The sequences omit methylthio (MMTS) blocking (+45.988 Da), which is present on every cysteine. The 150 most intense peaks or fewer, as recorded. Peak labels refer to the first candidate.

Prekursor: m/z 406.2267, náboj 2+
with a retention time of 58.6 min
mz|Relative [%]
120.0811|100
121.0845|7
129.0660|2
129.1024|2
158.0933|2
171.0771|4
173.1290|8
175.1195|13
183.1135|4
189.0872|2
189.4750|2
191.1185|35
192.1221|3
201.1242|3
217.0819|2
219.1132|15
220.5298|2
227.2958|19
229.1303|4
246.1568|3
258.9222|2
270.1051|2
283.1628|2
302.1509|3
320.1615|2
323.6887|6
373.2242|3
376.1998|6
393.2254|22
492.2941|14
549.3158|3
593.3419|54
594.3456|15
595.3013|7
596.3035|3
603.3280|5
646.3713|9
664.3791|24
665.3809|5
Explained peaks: 175.12 y(1) +R | 246.16 y(2) +A | 393.23 y(3) +F | 492.29 y(4) +V | 593.34 y(5) +T | 664.38 y(6) +A | 219.11 b(2) +FA | 320.16 b(3) +T | 158.09 y(1)-NH3 | 229.13 y(2)-NH3 | 376.20 y(3)-NH3 | 646.37 y(6)-H2O | 323.69 y(6)-H2O++ | 302.15 b(3)-H2O | 191.12 a(2) | 173.13 internal-TV-CO | 183.11 internal-TV-H2O | 201.12 internal-TV | 120.08 immonium F | 121.08 immonium F isotope | 192.12 a(2) isotope | 594.35 y(5) isotope | 665.38 y(6) isotope
First choice: FATVFAR
Match confidence: 99%
Next best: none
Precursor error: +0.0 ppm | Explained intensity: 85% | Bond coverage: 6 of 6 | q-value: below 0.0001 | Measured neutral mass: 810.439 Da

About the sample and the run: Taxonomy: Arabidopsis thaliana. Sample details: strain: Col-0; material: seedlings, 7-day-old; extract: streptavidin pull-down of biotinylated proteins, on-bead trypsin digest. Protease for the digest: trypsin. Data were collected with HCD fragmentation on Orbitrap Exploris 480.